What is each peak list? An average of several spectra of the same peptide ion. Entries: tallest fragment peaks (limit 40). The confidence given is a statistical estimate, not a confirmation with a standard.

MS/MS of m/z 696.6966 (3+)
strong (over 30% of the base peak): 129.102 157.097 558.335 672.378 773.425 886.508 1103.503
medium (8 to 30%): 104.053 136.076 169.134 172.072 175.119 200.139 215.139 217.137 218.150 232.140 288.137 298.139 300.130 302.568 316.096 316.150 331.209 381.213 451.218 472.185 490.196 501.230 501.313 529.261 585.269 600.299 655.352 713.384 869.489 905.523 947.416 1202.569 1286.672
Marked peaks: 175.12: y(1) | 232.14: y(2) | 331.21: y(3) | 501.31: y(5) | 558.34: y(6) | 672.38: y(7) | 773.43: y(8) | 886.51: y(9) | 1286.67: y(13) | 157.10: b(1) | 288.14: b(2) | 490.20: b(4) | 1103.50: b(10) | 1202.57: b(11) | 655.35: y(7)-NH3 | 869.49: y(9)-NH3 | 472.19: b(4)-H2O | 585.27: b(5)-H2O | 129.10: a(1) | 172.07: int(NG) | 200.14: int(AK) | 215.14: int(LT) | 298.14: int(DSI-H2O) | 316.15: int(DSI) | 104.05: immonium M
Proposed peptide: (carb)-LMDSIAKGDEVLTNGGLVGR
Conf.: 99%
Mods: carbamylation on the N-terminus; Matched intensity: 78%; Backbone bonds with an ion: 13 of 19; Protein: Sec translocon accessory complex subunit YajC (yajC, P0ADZ7); Residues: 52-71; Protein's organism: Escherichia coli

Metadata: Sample organism: Escherichia coli. Fragmented by HCD.